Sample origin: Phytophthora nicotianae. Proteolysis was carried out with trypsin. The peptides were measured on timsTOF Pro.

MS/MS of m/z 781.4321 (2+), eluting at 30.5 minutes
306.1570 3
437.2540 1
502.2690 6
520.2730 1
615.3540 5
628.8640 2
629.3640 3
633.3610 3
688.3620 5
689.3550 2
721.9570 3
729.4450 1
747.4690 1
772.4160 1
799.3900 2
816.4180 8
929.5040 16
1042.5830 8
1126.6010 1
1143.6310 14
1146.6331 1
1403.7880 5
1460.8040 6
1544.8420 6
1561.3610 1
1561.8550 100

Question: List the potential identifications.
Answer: TGFITILQNHYVR
Confidence: 99%

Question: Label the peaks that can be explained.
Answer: y3 at 437.2540 | y5 at 688.3620 | y6 at 816.4180 | y7 at 929.5040 | y8 at 1042.5830 | y9 at 1143.6310 | y10++ at 628.8640 | y11 at 1403.7880 | y12 at 1460.8040 | b5 at 520.2730 | b6 at 633.3610 | y6-NH3 at 799.3900 | y9-NH3 at 1126.6010 | b5-H2O at 502.2690 | b6-H2O at 615.3540 | parent-H2O++ at 772.4160 | parent at 1561.8550

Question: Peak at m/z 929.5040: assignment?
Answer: The ion y7 accounts for m/z 929.5040: the last 7 residues (LQNHYVR), charge 1+.

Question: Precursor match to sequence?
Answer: We calculate m/z 781.4279, so the error is +5.4 ppm.

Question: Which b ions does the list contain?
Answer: b5 and b6.

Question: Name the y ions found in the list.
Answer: y3, y5, y6, y7, y8, y9, y10, y11 and y12.